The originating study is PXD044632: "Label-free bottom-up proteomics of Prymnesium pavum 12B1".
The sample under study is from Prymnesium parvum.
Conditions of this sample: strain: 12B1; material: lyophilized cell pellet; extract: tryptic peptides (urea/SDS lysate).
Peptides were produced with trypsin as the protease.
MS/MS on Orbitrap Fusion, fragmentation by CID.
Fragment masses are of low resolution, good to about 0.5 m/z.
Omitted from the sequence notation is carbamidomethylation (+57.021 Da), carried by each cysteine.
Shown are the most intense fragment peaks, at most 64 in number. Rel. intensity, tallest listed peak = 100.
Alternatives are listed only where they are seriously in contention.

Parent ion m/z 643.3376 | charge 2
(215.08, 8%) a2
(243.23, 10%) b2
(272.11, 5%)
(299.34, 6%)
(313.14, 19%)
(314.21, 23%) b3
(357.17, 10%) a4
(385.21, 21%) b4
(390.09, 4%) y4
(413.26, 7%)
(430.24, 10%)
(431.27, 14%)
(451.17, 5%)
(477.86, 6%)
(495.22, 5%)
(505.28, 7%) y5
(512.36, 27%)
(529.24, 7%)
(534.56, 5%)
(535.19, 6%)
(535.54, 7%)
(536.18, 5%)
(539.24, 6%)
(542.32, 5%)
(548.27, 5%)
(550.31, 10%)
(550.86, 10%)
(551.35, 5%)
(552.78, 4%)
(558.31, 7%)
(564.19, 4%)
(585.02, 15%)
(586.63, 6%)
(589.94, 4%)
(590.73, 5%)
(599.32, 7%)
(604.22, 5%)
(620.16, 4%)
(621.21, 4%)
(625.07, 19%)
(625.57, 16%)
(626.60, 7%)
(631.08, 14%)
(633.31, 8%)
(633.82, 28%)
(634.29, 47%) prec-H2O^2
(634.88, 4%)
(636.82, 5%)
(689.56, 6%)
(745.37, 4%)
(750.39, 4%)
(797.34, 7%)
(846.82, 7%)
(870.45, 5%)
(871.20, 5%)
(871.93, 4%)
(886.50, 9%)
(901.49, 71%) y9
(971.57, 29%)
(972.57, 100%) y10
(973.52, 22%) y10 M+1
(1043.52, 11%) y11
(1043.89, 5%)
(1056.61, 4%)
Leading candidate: LEAAPSLVDGSAR
Conf.: confident
PTMs: none | Calculated monoisotopic mass: 1284.6674 Da | Explained intensity: 44% | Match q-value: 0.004 | Protein: Protein-tyrosine-phosphatase (AB1Y20_015855, A0AB34K2N8) | Species: Prymnesium parvum | Neutral mass: 1284.661 Da | Residues the ladder does not order: L1-E2, P5-V8, G10-R13